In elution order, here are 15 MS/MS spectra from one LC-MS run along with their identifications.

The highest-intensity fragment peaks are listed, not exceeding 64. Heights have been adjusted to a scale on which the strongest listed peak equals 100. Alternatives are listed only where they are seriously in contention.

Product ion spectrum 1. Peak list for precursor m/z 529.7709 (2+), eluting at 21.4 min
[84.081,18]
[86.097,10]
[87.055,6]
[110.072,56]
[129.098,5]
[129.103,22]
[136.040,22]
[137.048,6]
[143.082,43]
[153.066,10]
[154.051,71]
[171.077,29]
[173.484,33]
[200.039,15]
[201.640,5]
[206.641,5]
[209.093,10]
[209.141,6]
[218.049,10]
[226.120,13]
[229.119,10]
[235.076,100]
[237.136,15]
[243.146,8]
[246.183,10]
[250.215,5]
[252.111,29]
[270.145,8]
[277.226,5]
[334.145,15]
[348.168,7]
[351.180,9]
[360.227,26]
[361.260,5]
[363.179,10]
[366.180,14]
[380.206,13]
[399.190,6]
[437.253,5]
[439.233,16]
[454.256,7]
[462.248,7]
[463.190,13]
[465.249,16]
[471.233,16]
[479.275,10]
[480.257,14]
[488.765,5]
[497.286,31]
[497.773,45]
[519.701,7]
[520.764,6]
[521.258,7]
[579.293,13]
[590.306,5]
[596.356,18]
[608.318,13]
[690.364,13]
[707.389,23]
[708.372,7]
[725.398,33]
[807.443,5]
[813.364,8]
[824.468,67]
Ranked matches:
* SM(ox)VEVHNKV [almost certain]
Monoisotopic mass: 1057.5226 Da
Precursor error: +4.4 ppm
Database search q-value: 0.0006
Protein's organism: Homo sapiens
Matched peaks:
84.081,imm. K-NH3
87.055,imm. N
110.072,imm. H
171.077,b2-CH4SO
209.141,int VH-CO
229.119,int VE
235.076,b2
237.136,int VH
243.146,int NK
246.183,y2
252.111,int HN
270.145,b3-CH4SO
334.145,b3
348.168,int EVH-H2O
351.180,int VHN
360.227,y3
366.180,int EVH
380.206,int HNK
399.190,b4-CH4SO
463.190,b4
465.249,int VEVH
471.233,b8²⁺
479.275,y4-H2O
480.257,y4-NH3
497.286,y4
497.773,precursor-CH4SO²⁺
520.764,precursor-H2O²⁺
521.258,precursor-NH3²⁺
596.356,y5
707.389,y6-H2O
708.372,y6-NH3
725.398,y6
807.443,y7-NH3
813.364,b7
824.468,y7

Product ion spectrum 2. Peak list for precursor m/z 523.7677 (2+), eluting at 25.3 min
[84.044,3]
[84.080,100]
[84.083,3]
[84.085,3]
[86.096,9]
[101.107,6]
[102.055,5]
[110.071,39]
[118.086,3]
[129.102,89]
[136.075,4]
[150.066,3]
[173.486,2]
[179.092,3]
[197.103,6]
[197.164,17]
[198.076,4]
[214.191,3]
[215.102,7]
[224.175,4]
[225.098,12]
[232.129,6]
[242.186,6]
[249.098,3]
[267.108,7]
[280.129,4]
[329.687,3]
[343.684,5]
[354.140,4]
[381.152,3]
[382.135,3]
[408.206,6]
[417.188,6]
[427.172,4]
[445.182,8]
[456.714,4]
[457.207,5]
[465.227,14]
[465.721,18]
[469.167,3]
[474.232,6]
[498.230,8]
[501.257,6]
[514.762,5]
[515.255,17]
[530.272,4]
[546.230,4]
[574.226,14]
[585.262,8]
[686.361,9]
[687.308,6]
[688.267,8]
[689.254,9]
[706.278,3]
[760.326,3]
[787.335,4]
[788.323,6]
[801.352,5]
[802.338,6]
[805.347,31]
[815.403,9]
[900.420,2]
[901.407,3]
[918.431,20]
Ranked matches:
* KIGYSHENV [almost certain]
Monoisotopic mass: 1045.5193 Da
Precursor error: +1.5 ppm
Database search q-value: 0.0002
Protein's organism: Homo sapiens
Matched peaks:
84.044,imm. E-H2O
84.080,imm. K-NH3
86.096,imm. L/I
101.107,a1
102.055,imm. E
110.071,imm. H
118.086,y1
136.075,imm. Y
214.191,a2
215.102,y2-NH3
224.175,b2-H2O
232.129,y2
242.186,b2
343.684,b6²⁺
354.140,int SHE
381.152,int HEN
408.206,b7²⁺
445.182,int GYSH
456.714,b8-NH3²⁺
465.227,b8²⁺
498.230,y4
514.762,precursor-H2O²⁺
515.255,precursor-NH3²⁺
585.262,y5
686.361,b6
787.335,y7-H2O
788.323,y7-NH3
805.347,y7
815.403,b7
900.420,y8-H2O
901.407,y8-NH3
918.431,y8

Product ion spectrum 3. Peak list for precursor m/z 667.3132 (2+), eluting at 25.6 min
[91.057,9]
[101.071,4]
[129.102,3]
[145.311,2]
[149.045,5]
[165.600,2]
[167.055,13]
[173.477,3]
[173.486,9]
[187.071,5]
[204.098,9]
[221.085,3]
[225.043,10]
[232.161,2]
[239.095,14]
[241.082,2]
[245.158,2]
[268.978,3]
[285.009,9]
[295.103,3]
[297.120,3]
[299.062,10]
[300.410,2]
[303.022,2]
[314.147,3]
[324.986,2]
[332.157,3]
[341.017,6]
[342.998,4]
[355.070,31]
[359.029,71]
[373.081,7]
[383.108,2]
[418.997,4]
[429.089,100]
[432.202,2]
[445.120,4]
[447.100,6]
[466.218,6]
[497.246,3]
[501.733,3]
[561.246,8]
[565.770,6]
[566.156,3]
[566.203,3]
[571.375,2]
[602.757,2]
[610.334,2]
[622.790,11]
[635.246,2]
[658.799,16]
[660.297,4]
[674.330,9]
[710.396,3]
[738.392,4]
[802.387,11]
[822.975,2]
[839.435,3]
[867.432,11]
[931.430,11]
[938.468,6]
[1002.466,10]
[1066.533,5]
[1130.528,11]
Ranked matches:
* RM(ox)QELQEAQNA [almost certain]
Monoisotopic mass: 1332.6092 Da
Precursor error: +2.0 ppm
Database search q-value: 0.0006
Protein's organism: Homo sapiens
Matched peaks:
101.071,imm. Q
187.071,y2-NH3
204.098,y2
314.147,y3-H2O
332.157,y3
432.202,b3
466.218,b7²⁺
497.246,b4-CH4SO
501.733,b8²⁺
561.246,b4
565.770,b9²⁺
610.334,b5-CH4SO
622.790,b10²⁺
658.799,precursor-NH3²⁺
660.297,y6
674.330,b5
738.392,b6-CH4SO
802.387,b6
867.432,b7-CH4SO
931.430,b7
938.468,b8-CH4SO
1002.466,b8
1066.533,b9-CH4SO
1130.528,b9

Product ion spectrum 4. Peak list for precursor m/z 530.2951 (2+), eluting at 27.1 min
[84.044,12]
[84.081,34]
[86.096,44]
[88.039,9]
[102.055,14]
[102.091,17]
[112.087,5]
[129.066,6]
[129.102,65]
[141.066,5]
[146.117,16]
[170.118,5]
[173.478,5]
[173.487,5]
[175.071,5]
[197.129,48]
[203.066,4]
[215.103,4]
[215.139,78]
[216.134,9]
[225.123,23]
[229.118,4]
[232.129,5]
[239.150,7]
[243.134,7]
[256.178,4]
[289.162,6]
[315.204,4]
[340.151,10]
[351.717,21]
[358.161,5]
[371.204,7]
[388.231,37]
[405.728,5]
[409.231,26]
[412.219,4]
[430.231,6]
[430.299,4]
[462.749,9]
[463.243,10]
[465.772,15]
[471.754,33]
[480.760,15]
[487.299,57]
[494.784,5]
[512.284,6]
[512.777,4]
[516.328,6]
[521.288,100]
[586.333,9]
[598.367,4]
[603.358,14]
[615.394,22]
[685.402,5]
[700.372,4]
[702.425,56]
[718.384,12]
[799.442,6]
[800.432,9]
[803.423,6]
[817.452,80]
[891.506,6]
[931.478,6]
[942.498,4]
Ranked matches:
* ELDSKVRNV [almost certain]
Monoisotopic mass: 1058.5720 Da
Precursor error: +3.4 ppm
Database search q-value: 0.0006
Protein's organism: Homo sapiens
Matched peaks:
84.044,imm. E-H2O
84.081,imm. K-NH3
86.096,imm. L/I
88.039,imm. D
102.055,a1
112.087,imm. R-NH3
175.071,int DS-CO
203.066,int DS
215.103,y2-NH3
215.139,a2
216.134,int SK
225.123,b2-H2O
229.118,int LD
232.129,y2
243.134,b2
256.178,int VR
315.204,int SKV
340.151,b3-H2O
351.717,y6²⁺
358.161,b3
371.204,y3-NH3
388.231,y3
405.728,b7-H2O²⁺
409.231,y7²⁺
430.231,int DSKV
462.749,b8-H2O²⁺
463.243,b8-NH3²⁺
465.772,y8²⁺
471.754,b8²⁺
487.299,y4
521.288,precursor-H2O²⁺
598.367,y5-NH3
615.394,y5
685.402,y6-NH3
702.425,y6
799.442,y7-H2O
800.432,y7-NH3
817.452,y7
942.498,b8

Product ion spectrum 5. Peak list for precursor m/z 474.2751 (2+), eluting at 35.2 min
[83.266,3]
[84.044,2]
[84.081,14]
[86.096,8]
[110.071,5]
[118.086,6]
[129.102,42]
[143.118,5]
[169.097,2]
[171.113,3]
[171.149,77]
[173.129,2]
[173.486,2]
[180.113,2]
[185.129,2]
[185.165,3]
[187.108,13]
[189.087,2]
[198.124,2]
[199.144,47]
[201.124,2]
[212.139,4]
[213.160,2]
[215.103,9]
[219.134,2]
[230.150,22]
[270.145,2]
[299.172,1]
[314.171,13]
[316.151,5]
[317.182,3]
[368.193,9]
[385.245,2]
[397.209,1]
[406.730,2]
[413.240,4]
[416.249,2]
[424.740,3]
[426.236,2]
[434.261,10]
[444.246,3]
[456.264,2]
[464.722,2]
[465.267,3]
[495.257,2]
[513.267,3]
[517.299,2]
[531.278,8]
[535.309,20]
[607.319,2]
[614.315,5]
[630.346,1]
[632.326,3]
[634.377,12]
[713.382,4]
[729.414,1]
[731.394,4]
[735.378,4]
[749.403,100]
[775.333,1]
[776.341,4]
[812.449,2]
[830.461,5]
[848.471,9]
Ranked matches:
* VVDVTKSTV [almost certain]
Monoisotopic mass: 946.5335 Da
Precursor error: +2.3 ppm
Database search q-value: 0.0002
Protein's organism: Homo sapiens
Matched peaks:
84.081,imm. K-NH3
118.086,y1
171.149,a2
187.108,int VD-CO
189.087,int ST
199.144,b2
201.124,y2-H2O
212.139,int TK-H2O
215.103,int VD
219.134,y2
230.150,int TK
299.172,int TKS-H2O
314.171,b3
316.151,int DVT
317.182,int TKS
385.245,a4
406.730,b8-H2O²⁺
413.240,b4
416.249,y4-H2O
424.740,y8²⁺
434.261,y4
444.246,int DVTK
465.267,precursor-H2O²⁺
517.299,y5-H2O
535.309,y5
634.377,y6
729.414,b7
731.394,y7-H2O
749.403,y7
812.449,b8-H2O
830.461,b8
848.471,y8

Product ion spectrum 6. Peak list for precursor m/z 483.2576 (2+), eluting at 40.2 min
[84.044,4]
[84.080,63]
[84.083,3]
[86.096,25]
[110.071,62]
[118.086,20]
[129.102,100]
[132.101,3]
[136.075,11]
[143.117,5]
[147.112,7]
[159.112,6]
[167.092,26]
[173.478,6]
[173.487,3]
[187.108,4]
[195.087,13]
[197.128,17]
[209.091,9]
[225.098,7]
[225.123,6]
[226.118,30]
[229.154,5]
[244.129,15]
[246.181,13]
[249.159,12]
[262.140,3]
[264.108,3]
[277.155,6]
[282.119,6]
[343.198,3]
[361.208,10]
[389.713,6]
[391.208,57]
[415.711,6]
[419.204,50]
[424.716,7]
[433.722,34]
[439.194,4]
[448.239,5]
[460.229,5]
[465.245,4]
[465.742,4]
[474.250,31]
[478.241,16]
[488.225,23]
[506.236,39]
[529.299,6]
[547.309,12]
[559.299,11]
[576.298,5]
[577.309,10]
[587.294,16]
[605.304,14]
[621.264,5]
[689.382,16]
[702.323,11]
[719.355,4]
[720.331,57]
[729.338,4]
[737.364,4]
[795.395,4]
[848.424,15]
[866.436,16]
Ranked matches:
* (pyro)-QLGHSVDKV [almost certain]
Monoisotopic mass: 964.4978 Da
Precursor error: +3.0 ppm
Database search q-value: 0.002
Protein's organism: Homo sapiens
Matched peaks:
84.044,a1
84.080,imm. K-NH3
86.096,imm. L/I
110.071,imm. H
118.086,y1
159.112,int SV-CO
167.092,int GH-CO
187.108,int SV
195.087,int GH
197.128,a2
225.098,int HS
225.123,b2
229.154,y2-NH3
244.129,int DK
246.181,y2
264.108,int GHS-H2O
282.119,int GHS
343.198,y3-H2O
361.208,y3
391.208,a4
415.711,b8-H2O²⁺
419.204,b4
424.716,b8²⁺
439.194,int HSVD
474.250,precursor-H2O²⁺
478.241,a5
488.225,b5-H2O
506.236,b5
529.299,y5-H2O
547.309,y5
577.309,a6
587.294,b6-H2O
605.304,b6
702.323,b7-H2O
720.331,b7
848.424,b8

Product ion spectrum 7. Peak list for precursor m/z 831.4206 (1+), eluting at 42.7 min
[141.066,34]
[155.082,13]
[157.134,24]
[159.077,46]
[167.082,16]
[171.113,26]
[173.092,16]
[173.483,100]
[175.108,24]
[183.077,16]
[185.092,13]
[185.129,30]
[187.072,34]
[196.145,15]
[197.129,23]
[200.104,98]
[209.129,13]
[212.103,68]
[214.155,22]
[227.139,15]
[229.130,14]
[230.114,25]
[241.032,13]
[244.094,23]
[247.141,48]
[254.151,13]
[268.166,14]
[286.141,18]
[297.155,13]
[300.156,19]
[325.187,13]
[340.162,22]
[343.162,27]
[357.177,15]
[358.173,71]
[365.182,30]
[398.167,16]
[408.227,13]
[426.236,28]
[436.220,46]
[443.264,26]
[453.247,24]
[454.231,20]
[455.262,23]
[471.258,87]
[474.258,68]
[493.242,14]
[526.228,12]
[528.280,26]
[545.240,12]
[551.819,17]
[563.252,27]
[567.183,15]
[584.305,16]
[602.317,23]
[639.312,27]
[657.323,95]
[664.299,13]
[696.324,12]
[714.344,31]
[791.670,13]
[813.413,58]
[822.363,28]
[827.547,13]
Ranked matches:
* GTAQIGEGV [almost certain]
Monoisotopic mass: 830.4134 Da
Precursor error: -0.1 ppm
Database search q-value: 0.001
Protein's organism: Homo sapiens
Matched peaks:
159.077,b2
175.108,y2
230.114,b3
244.094,int GEG
286.141,y3-H2O
300.156,int IGE
340.162,b4-H2O
343.162,y4-H2O
357.177,int IGEG
358.173,b4
443.264,a5
453.247,b5-H2O
454.231,b5-NH3
471.258,b5
474.258,y5
528.280,b6
584.305,y6-H2O
602.317,y6
639.312,b7-H2O
657.323,b7
714.344,b8
813.413,precursor-H2O

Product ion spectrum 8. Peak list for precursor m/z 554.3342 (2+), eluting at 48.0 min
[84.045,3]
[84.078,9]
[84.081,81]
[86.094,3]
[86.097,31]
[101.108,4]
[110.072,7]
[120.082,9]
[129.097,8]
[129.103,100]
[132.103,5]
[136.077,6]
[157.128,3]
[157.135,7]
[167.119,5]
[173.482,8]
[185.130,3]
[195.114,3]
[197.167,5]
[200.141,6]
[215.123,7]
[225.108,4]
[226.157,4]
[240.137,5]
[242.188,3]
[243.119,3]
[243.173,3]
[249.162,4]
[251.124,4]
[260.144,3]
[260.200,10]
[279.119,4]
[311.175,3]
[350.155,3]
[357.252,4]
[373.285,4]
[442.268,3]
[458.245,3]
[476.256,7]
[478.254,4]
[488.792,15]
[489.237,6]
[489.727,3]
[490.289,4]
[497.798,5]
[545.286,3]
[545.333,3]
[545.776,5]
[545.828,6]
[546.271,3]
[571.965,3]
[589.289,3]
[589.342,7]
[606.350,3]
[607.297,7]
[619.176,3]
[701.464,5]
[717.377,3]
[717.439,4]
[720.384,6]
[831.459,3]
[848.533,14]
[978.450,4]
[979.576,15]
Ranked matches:
* KMFAKELKL [almost certain]
Monoisotopic mass: 1106.6522 Da
Precursor error: +1.5 ppm
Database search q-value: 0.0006
Protein's organism: Homo sapiens
Matched peaks:
84.045,imm. E-H2O
84.081,imm. K-NH3
86.097,imm. L/I
101.108,a1
120.082,imm. F
132.103,y1
242.188,y2-H2O
243.119,b2-NH3
243.173,y2-NH3
260.144,b2
260.200,y2
350.155,int MFA
373.285,y3
442.268,int AKEL
476.256,int FAKE
478.254,b4
488.792,b8²⁺
490.289,y8²⁺
545.333,precursor-H2O²⁺
545.828,precursor-NH3²⁺
606.350,b5
701.464,y6
717.377,b6-H2O
831.459,b7-NH3
848.533,y7
979.576,y8

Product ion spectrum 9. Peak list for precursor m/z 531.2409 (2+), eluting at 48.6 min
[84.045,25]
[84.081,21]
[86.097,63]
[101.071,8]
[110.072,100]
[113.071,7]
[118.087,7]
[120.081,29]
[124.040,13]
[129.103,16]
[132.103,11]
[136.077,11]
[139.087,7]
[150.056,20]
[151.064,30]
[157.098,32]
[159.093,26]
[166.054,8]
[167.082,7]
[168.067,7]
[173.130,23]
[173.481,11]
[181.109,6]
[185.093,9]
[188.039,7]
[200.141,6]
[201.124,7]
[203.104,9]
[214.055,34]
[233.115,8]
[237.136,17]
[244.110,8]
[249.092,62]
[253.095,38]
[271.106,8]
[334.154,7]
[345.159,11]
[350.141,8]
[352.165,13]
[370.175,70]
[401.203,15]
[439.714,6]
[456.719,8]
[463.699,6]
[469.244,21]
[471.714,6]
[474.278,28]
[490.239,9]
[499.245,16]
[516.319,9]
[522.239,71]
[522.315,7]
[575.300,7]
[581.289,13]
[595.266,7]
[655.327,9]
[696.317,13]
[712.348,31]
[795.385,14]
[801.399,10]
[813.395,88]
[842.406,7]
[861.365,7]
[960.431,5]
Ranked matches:
* TM(ox)TGWVHDV [almost certain]
Monoisotopic mass: 1060.4648 Da
Precursor error: +2.3 ppm
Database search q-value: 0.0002
Protein's organism: Homo sapiens
Matched peaks:
110.072,imm. H
118.087,y1
159.093,imm. W
185.093,b2-CH4SO
233.115,y2
237.136,int VH
244.110,int GW
249.092,b2
253.095,int HD
345.159,int TGW
350.141,b3
352.165,y3-H2O
370.175,y3
463.699,b8-H2O²⁺
469.244,y4
471.714,y8-H2O²⁺
499.245,precursor-CH4SO²⁺
522.239,precursor-H2O²⁺
655.327,y5
712.348,y6
795.385,y7-H2O
813.395,y7
960.431,y8

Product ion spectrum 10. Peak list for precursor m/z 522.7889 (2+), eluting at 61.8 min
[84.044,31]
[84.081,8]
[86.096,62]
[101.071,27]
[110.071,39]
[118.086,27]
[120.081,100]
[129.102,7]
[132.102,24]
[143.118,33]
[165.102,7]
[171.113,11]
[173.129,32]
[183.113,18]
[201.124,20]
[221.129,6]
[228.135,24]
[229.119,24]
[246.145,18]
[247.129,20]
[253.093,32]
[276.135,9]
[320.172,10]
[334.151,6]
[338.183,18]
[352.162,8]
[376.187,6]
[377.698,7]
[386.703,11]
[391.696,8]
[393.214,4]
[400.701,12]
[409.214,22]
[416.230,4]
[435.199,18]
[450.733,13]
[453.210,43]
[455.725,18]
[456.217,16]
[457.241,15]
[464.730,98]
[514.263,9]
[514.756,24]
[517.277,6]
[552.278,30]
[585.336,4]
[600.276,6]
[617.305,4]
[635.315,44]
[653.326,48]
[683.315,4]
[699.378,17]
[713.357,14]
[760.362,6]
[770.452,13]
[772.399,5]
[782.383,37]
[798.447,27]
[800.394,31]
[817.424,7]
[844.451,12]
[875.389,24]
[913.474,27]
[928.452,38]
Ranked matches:
* SLLRDNVDL [almost certain]
Monoisotopic mass: 1043.5611 Da
Precursor error: +2.0 ppm
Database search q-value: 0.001
Protein's organism: Homo sapiens
Matched peaks:
86.096,imm. L/I
132.102,y1
173.129,a2
183.113,b2-H2O
201.124,b2
229.119,y2-H2O
247.129,y2
457.241,b8²⁺
585.336,b5
699.378,b6
713.357,y6-H2O
770.452,a7
798.447,b7
844.451,y7
913.474,b8
Probable second peptide in the scan: SIHDVTFQV, charge 2, m/z 523.27; its peaks: y1 118.086, y2 246.145, b3 338.183, y3 393.214, b4 453.210, b5 552.278, b6 653.326, b7 800.394, b8 928.452

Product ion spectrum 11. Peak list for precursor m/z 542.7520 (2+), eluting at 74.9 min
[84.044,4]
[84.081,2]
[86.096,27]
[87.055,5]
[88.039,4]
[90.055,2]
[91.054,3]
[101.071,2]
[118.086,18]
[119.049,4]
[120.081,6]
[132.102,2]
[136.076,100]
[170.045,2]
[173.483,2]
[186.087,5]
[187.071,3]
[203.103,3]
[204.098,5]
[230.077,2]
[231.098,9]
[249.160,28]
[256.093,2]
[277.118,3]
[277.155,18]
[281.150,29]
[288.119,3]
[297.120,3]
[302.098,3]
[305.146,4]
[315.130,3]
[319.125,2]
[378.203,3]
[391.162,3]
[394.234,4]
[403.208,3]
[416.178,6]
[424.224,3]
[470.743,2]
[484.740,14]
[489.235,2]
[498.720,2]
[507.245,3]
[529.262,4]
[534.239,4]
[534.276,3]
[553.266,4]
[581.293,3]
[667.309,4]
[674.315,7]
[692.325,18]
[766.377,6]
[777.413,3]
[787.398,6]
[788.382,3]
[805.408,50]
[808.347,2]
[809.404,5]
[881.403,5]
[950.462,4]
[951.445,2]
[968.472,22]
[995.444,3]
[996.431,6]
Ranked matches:
* YLFENVDNA [almost certain]
Monoisotopic mass: 1083.4873 Da
Precursor error: +2.0 ppm
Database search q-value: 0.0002
Protein's organism: Homo sapiens
Matched peaks:
84.044,imm. E-H2O
86.096,imm. L/I
87.055,imm. N
88.039,imm. D
90.055,y1
120.081,imm. F
136.076,imm. Y
186.087,y2-H2O
187.071,y2-NH3
204.098,y2
230.077,int DN
249.160,a2
277.118,int FE
277.155,b2
302.098,y3-NH3
319.125,y3
391.162,int FEN
424.224,b3
534.239,precursor-NH3²⁺
553.266,b4
667.309,b5
766.377,b6
808.347,y7
881.403,b7
995.444,b8
Probable second peptide in the scan: YITEGQIYV, charge 2, m/z 543.28; its peaks: y1 118.086, y2 281.150, b3 378.203, y3 394.234, b4 507.245, b6 692.325, b7 805.408, y7 809.404, b8 968.472

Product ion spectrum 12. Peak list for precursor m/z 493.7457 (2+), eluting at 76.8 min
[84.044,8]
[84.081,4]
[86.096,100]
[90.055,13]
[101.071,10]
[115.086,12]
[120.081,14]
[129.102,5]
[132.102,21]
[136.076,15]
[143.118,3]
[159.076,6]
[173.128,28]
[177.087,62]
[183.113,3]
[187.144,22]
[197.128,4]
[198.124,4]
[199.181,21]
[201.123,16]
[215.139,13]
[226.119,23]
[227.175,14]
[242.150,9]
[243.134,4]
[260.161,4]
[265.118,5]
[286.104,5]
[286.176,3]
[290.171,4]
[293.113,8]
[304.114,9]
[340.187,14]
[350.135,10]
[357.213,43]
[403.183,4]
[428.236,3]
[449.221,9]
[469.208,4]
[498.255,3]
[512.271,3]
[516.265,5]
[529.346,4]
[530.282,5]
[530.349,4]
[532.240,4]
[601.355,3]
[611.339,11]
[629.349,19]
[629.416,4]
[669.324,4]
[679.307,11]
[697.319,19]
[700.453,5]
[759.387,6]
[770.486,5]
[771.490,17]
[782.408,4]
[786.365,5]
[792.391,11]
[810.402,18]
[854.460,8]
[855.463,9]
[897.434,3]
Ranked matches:
* TVYEGFISA [highly likely]
Monoisotopic mass: 985.4757 Da
Precursor error: +1.2 ppm
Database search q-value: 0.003
Protein's organism: Homo sapiens
Matched peaks:
84.044,imm. E-H2O
86.096,imm. L/I
90.055,y1
120.081,imm. F
136.076,imm. Y
159.076,y2-H2O
173.128,a2
177.087,y2
183.113,b2-H2O
201.123,b2
265.118,int YE-CO
290.171,y3
293.113,int YE
350.135,int YEG
532.240,b5-H2O
669.324,a6
679.307,b6-H2O
697.319,b6
782.408,a7
786.365,y7
792.391,b7-H2O
810.402,b7
897.434,b8
Probable second peptide in the scan: TLAAVLQRI, charge 2, m/z 492.81; its peaks: y1 132.102, b2 215.139, b3 286.176, b4 357.213, y4 529.346, y7 770.486

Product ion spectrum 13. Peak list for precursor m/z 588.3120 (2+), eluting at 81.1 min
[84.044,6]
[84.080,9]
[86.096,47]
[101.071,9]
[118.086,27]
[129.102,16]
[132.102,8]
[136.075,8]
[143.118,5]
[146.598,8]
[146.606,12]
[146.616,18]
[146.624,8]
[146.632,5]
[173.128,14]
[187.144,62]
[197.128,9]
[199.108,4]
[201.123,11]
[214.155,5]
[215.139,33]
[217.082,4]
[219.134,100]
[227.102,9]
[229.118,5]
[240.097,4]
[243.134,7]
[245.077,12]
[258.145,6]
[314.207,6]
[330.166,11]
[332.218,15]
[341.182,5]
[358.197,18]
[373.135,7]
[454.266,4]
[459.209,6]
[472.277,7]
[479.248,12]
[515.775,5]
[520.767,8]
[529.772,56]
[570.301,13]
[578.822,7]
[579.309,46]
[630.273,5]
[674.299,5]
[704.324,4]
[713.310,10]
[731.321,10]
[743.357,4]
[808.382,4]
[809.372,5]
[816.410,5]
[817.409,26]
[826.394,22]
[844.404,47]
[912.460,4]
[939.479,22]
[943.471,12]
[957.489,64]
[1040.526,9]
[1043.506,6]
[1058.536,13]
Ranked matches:
* TLDEQSGLLTV [almost certain]
Monoisotopic mass: 1174.6081 Da
Precursor error: +1.1 ppm
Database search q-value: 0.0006
Protein's organism: Homo sapiens
Matched peaks:
84.044,imm. E-H2O
86.096,imm. L/I
101.071,imm. Q
118.086,y1
187.144,a2
197.128,b2-H2O
201.123,y2-H2O
215.139,b2
217.082,int DE-CO
219.134,y2
229.118,int LD
245.077,int DE
258.145,int SGL
314.207,y3-H2O
330.166,b3
332.218,y3
373.135,int DEQ
459.209,b4
579.309,precursor-H2O²⁺
674.299,b6
713.310,b7-H2O
731.321,b7
816.410,a8
826.394,b8-H2O
844.404,b8
939.479,b9-H2O
943.471,y9-H2O
957.489,b9
1040.526,b10-H2O
1058.536,b10

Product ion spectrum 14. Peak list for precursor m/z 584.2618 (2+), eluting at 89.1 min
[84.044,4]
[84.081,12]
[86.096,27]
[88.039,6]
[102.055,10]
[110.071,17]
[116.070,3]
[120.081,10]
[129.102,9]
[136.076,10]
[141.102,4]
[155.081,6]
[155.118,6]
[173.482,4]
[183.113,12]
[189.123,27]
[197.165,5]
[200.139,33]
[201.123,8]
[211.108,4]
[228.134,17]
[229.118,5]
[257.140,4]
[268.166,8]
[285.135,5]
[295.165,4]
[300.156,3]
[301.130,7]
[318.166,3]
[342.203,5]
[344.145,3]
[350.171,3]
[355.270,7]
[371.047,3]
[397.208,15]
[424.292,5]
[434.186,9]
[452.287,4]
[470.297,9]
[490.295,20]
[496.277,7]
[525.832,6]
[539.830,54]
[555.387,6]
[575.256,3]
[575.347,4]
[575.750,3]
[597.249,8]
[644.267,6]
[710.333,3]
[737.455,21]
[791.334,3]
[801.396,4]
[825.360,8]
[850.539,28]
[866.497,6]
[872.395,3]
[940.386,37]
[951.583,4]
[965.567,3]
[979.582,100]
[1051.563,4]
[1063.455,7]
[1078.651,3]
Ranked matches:
* NLDDIYHFM [almost certain]
Monoisotopic mass: 1166.5066 Da
Precursor error: +2.1 ppm
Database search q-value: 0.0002
Protein's organism: Homo sapiens
Matched peaks:
86.096,imm. L/I
88.039,imm. D
110.071,imm. H
120.081,imm. F
136.076,imm. Y
200.139,a2
211.108,b2-NH3
228.134,b2
344.145,int LDD
434.186,y3
575.256,precursor-H2O²⁺
575.750,precursor-NH3²⁺
597.249,y4
710.333,y5
825.360,y6
940.386,y7
Probable second peptide in the scan: KLLDIPGLEVA, charge 2, m/z 584.35; its peaks: y2 189.123, y3 318.166, b3 355.270, b4 470.297, b7 737.455, b8 850.539, b9 979.582, b10 1078.651

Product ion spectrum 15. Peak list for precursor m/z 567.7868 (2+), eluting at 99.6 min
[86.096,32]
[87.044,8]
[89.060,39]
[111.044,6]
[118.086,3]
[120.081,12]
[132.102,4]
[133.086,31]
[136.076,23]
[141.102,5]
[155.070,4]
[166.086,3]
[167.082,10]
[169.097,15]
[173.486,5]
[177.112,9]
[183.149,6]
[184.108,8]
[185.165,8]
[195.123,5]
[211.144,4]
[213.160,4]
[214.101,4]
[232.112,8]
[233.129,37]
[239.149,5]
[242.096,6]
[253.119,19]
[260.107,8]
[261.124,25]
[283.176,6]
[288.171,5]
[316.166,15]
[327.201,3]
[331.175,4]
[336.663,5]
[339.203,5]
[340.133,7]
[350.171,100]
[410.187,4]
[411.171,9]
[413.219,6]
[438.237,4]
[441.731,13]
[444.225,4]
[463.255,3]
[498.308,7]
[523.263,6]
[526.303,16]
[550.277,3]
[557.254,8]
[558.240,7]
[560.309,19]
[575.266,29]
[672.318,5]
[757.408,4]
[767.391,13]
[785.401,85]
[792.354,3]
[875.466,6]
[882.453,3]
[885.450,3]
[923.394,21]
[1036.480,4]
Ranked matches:
* QMPAFPLPYA [almost certain]
Monoisotopic mass: 1133.5580 Da
Precursor error: +1.0 ppm
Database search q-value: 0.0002
Protein's organism: Homo sapiens
Matched peaks:
86.096,imm. L/I
120.081,imm. F
136.076,imm. Y
141.102,int PA-CO
169.097,int PA
183.149,int PL-CO
211.144,int PL
232.112,a2
233.129,int PY-CO
242.096,b2-H2O
253.119,y2
260.107,b2
261.124,int PY
316.166,int PAF
340.133,b3-NH3
350.171,y3
410.187,b4-H2O
411.171,b4-NH3
413.219,int PAFP
463.255,y4
526.303,int PAFPL
557.254,b5-H2O
558.240,b5-NH3
560.309,y5
575.266,b5
672.318,b6
757.408,a7
767.391,b7-H2O
785.401,b7
875.466,y8
882.453,b8

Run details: This sample is of Homo sapiens origin. Recorded for this sample: run type: fraction series; strain: SK-N-MC expressing HLA-A*02:01; material: cells; health: Ewing sarcoma; treatment: interferon gamma; dose: 100 IU/mL; time: 24 h; extract: HLA class I peptides (bb7.2 immunoprecipitation); fraction: 1. Data were acquired on peptides that had not been treated with a protease. Fragmentation: HCD; instrument: Orbitrap Fusion.